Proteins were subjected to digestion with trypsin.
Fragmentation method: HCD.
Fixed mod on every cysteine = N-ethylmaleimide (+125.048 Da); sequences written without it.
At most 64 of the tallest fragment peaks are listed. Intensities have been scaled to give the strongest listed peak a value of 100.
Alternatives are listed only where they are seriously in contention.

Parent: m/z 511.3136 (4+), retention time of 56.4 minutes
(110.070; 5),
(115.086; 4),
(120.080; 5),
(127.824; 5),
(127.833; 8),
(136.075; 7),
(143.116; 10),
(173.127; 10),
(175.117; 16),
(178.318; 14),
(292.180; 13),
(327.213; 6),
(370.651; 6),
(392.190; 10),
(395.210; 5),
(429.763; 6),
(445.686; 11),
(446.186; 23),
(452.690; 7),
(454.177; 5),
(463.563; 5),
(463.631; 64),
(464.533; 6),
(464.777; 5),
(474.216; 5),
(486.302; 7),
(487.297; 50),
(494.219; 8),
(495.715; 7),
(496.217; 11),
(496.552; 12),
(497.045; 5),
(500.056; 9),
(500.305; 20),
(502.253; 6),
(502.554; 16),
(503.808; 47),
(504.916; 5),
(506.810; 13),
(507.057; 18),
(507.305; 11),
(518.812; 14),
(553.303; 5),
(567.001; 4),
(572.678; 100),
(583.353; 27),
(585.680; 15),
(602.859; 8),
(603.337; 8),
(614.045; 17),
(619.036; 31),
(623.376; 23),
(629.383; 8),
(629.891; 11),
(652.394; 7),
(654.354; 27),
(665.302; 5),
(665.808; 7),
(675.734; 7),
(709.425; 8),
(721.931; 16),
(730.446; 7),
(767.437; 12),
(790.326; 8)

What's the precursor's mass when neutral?
2041.225 Da, the result of (m/z minus 1.00728) times 4.

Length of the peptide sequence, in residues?
A total of 18 residues.

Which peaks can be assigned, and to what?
[(175.117, "y1+"), (486.302, "y4+"), (583.353, "y5+"), (292.180, "y5++"), (503.808, "y9++"), (463.631, "y12+++"), (572.678, "y15+++"), (429.763, "y15++++"), (327.213, "b3+"), (654.354, "b6+"), (767.437, "b7+"), (518.812, "b9++"), (602.859, "b11++"), (652.394, "b12++"), (730.446, "b13++"), (487.297, "b13+++"), (585.680, "b16+++"), (623.376, "b17+++"), (629.891, "y11-NH3++"), (507.305, "b5-H2O+"), (721.931, "b13-NH3++"), (143.116, "a2+"), (506.810, "precursor-H2O++++"), (507.057, "precursor-NH3++++")]

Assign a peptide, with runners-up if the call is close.
GLRPTELLRPAVRPPTIR
Match probability: 99%